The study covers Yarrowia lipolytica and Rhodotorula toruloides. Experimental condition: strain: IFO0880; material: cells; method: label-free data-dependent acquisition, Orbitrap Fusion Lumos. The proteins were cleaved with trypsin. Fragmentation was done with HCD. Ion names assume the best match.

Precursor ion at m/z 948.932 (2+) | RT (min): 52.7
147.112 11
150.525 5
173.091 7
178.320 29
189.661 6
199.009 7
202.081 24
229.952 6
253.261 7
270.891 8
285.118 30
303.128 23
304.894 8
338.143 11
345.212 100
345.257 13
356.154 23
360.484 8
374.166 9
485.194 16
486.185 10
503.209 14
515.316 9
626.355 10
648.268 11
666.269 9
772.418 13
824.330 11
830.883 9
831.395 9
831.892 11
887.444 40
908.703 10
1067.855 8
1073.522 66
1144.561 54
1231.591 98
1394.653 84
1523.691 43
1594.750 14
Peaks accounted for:
y1 +K: 147.11
y3 +PT: 345.21
y5 +GL: 515.32
y7 +EQ: 772.42
y8 +D: 887.44
y9 +W: 1073.52
y10 +A: 1144.56
y11 +S: 1231.59
y12 +Y: 1394.65
y13 +E: 1523.69
y14 +A: 1594.75
b2 +SN: 202.08
b3 +T: 303.13
b4 +A: 374.17
b5 +E: 503.21
b6 +Y: 666.27
b8 +SA: 824.33
y6-17: 626.36
b3-18: 285.12
b4-18: 356.15
b5-18: 485.19
b5-17: 486.19
b6-18: 648.27
int(TA): 173.09
Sequence: SNTAEYSAWDEQGLPTK
How sure: 99%
Bonds covered: 12 of 16
Measured neutral mass: 1895.849 Da